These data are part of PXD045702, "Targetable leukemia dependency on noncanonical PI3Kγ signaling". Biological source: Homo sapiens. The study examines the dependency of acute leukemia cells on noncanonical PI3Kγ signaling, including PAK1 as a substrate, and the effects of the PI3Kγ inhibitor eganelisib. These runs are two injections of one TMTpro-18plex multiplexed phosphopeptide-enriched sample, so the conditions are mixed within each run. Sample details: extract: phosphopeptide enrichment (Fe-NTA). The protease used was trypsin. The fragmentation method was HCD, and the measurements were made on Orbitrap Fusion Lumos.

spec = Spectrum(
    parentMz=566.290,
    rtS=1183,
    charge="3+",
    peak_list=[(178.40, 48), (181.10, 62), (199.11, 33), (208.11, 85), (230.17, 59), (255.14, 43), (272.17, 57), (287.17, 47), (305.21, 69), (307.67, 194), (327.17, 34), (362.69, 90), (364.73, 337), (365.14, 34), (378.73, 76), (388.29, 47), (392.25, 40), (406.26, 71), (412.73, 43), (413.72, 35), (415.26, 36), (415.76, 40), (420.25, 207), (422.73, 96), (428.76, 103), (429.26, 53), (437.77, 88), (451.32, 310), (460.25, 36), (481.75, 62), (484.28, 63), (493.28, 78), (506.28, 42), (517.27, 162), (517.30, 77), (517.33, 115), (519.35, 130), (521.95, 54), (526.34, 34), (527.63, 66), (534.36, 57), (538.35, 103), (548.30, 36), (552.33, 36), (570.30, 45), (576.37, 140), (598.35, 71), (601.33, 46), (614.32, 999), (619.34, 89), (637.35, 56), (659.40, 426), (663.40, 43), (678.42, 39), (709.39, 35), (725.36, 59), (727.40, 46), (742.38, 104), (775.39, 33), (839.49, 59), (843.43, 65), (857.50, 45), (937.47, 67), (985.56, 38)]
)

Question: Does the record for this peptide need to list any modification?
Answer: Yes. What should be reported: a TMTpro tag on the N-terminus and phosphorylation on T4.

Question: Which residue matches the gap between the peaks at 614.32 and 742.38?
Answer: Gap of 128.06 observed, consistent with residue mass 128.06 for glutamine (Q).

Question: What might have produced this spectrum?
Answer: {"(tmtpro)-TLGT(ph)PTQPGSTPR": "99%"}

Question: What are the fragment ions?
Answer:
- 614.32: y6
- 659.40: b4-H3PO4
- 307.67: y6²⁺
- 517.27: y5
- 576.37: b3
- 519.35: b2
- 742.38: y7
- 362.69: y7-H2O²⁺
- 406.26: b1
- 305.21: cleaved tag
- 937.47: b6-H2O
- 843.43: y8
- 181.10: internal-PT-H2O
- 725.36: y7-NH3
- 272.17: y2
- 857.50: b6-H3PO4
- 255.14: y2-NH3
- 985.56: b7-H3PO4
- 460.25: y4
- 327.17: internal-PTQ
- 199.11: internal-PT

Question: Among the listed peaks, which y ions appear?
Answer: y2, y4, y5, y6, y7 and y8.